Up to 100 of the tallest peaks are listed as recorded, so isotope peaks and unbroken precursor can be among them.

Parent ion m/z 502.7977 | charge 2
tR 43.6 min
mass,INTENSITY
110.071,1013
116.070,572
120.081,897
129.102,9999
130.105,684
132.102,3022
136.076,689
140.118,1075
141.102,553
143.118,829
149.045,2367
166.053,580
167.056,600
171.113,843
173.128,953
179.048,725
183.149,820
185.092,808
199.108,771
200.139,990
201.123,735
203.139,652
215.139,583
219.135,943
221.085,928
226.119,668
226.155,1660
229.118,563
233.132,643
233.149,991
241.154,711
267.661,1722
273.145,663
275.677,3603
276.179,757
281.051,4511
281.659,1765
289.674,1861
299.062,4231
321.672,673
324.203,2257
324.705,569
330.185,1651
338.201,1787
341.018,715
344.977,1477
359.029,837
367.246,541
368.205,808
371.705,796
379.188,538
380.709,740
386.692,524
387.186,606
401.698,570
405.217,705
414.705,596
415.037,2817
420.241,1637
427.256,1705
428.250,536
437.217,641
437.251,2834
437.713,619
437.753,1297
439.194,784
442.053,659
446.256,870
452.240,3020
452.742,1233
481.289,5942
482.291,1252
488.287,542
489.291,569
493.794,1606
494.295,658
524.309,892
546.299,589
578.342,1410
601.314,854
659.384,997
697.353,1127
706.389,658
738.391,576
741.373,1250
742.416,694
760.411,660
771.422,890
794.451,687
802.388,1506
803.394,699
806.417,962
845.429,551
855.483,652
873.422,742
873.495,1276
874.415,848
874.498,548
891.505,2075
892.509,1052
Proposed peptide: IPRNPPPTL [firm, 99%]
Molecular formula: C46H77N13O12
Calculated monoisotopic mass: 1003.5815 Da
Bonds covered: 8 of 8
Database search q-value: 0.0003
Organism: Homo sapiens
Peak labels:
132.10 y1
183.15 a2
215.14 y2-H2O
233.15 y2
289.67 b5^2+
338.20 b6^2+
367.25 b3
368.21 int(PRN)
427.26 y4
428.25 b8-H2O^2+
437.25 b8^2+
437.75 b8^2+ isotope
446.26 y8^2+
481.29 b4
482.29 b4 isotope
493.79 parent-H2O^2+
494.30 parent-H2O^2+ isotope
524.31 y5
578.34 b5
794.45 y7
855.48 b8-H2O
873.50 b8
874.50 b8 isotope
891.51 y8
892.51 y8 isotope

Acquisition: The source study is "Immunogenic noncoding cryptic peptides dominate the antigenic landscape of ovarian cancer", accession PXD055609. Origin (species): Homo sapiens. Experimental condition: clinical group: metastatic ovarian cancer; extract: HLA class I immunopeptidome. Take into account that no protease digestion was applied to these peptides. Recorded with HCD fragmentation (instrument: Orbitrap Eclipse).